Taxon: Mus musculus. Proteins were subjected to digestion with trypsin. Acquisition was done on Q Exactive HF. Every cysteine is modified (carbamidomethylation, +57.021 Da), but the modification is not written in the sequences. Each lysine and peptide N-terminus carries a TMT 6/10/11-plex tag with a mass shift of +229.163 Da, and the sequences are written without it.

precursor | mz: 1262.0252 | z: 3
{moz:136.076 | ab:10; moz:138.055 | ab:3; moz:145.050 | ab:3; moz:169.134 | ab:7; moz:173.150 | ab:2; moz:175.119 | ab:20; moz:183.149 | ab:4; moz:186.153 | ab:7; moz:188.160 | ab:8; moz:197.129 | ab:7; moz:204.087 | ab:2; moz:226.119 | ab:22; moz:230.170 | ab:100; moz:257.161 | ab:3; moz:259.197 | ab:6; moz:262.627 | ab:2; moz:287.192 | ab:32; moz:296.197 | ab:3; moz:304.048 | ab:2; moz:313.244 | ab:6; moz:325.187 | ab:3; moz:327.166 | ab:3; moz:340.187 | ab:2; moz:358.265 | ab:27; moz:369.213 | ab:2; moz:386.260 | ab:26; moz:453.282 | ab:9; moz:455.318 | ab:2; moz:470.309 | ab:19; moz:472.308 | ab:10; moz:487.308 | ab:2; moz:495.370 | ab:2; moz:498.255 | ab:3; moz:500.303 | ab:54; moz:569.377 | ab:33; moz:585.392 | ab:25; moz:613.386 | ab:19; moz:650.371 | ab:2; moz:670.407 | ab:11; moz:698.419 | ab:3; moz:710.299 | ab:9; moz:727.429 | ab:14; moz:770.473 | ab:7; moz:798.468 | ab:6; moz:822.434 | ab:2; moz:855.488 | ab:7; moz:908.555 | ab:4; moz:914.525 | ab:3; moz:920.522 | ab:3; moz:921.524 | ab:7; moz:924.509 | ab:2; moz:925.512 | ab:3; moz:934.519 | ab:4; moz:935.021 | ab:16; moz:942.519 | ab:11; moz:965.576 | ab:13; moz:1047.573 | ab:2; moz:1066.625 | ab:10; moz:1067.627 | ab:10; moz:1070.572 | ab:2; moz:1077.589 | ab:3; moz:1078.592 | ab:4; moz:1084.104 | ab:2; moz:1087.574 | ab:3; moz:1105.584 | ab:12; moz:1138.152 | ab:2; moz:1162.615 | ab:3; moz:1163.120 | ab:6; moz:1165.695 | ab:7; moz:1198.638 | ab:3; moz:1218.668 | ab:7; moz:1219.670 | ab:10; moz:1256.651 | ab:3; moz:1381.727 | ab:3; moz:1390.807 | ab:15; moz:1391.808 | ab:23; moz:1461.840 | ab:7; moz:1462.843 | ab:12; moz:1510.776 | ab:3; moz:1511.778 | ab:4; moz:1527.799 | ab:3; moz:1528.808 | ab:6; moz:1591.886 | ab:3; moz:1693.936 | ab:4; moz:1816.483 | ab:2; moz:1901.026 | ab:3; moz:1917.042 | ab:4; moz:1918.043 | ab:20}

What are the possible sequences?
* GVNIGGAGSYIYEKPQTEAPQVTGPIEVPVVR - 0.99

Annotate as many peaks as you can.
mz,ion
230.170,intact tag
500.303,b3
569.377,y5
287.192,b1
358.265,a2
386.260,b2
585.392,a4
1391.808,y13 M+1
226.119,int(PQ)
175.119,y1
613.386,b4
470.309,y4
1390.807,y13
727.429,b6
965.576,y9
1105.584,b10
1462.843,y14 M+1
942.519,b9
670.407,b5
1067.627,y10 M+1
1066.625,y10
1219.670,b11 M+1
136.076,Y immonium
472.308,a3
453.282,y4-NH3
770.473,a7
197.129,int(VP)
855.488,b8
1218.668,b11
1461.840,y14
1165.695,y11
169.134,int(VP-CO)
259.197,a1
798.468,b7
1078.592,a10 M+1
1917.042,y18
934.519,b14^2+
908.555,y8
1511.778,b13 M+1
1381.727,b12
257.161,y2-NH3
1510.776,b13
1077.589,a10
914.525,a9
1087.574,b10-H2O
698.419,y6
296.197,int(VPV)
327.166,int(PQT)
325.187,int(PQV)
650.371,int(YEK)
487.308,int(EK)
924.509,b9-H2O
369.213,int(TGPI)
455.318,int(KP)
340.187,int(PIE)

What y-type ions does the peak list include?
y1, y4, y5, y6, y8, y9, y10, y11, y13, y14 and y18.

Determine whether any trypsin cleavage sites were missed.
No, none.

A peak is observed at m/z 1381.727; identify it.
Peak at m/z 1381.727, assigned b12: the first 12 residues (GVNIGGAGSYIY), charge 1+.

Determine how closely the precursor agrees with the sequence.
Theoretical m/z 1262.0277; mass error -2.0 ppm.